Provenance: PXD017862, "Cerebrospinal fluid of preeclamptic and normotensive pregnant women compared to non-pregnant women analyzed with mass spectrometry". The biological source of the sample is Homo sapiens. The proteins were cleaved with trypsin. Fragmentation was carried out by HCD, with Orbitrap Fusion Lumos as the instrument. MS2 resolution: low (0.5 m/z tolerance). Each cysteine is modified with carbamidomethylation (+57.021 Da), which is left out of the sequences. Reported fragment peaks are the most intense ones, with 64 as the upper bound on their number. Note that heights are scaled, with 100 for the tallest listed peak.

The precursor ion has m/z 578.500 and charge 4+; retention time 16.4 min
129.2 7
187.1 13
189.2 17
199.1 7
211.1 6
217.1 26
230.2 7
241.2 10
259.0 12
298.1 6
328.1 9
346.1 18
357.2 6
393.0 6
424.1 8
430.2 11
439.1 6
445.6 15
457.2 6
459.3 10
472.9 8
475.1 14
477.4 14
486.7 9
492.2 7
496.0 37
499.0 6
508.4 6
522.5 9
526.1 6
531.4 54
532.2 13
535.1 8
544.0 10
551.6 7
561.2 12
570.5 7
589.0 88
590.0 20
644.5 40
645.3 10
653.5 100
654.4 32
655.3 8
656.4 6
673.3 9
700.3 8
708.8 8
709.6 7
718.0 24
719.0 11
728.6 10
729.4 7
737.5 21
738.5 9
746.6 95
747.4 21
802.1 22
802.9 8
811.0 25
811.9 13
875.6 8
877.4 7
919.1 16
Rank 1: SQ[+0.9840]EESEEGEEDATSEVDKRR (confidence 98%)
Modifications: deamidation on Q2
Chemical formula: C89H143N27O45
Monoisotopic mass: 2309.9731 Da
Cleavages seen: 11 of 19
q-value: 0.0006
Taxon: Homo sapiens
Neutral mass: 2309.971 Da
Residues the ladder does not order: S1-Q2, T13-D17, K18-R20
Marked peaks:
| m/z | ion |
|---|---|
| 189.2 | a2 |
| 199.1 | b2-18 |
| 217.1 | b2 |
| 230.2 | y3^2 |
| 328.1 | b3-18 |
| 346.1 | b3 |
| 457.2 | b4-18 |
| 459.3 | y3 |
| 475.1 | b4 |
| 496.0 | y8^2 |
| 531.4 | y9^2 |
| 589.0 | y10^2 |
| 644.5 | y11-18^2 |
| 653.5 | y11^2 |
| 673.3 | y5 or b6-18 |
| 718.0 | y12^2 |
| 746.6 | y13^2 |
| 811.0 | y14^2 or b15-18^2 |
| 875.6 | y15^2 |
| 877.4 | b8 |
| 919.1 | y16^2 |